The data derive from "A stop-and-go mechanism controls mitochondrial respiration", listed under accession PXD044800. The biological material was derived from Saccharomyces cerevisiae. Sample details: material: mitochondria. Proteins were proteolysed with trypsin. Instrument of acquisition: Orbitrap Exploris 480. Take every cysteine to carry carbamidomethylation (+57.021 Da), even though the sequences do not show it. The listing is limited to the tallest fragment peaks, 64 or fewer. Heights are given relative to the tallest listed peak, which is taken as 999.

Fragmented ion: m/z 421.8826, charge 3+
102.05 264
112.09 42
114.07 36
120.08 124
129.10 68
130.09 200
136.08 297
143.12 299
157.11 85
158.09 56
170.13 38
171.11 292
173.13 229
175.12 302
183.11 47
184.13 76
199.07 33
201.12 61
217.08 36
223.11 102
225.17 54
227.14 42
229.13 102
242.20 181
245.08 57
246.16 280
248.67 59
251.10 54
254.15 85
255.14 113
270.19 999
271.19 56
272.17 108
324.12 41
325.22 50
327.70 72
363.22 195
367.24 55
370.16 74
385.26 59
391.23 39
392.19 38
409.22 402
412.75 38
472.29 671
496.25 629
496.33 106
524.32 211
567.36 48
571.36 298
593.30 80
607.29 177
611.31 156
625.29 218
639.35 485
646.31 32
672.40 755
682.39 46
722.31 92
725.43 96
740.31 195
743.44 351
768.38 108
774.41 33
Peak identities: none made
Peptide matches: not identified
Measured neutral mass: 1262.626 Da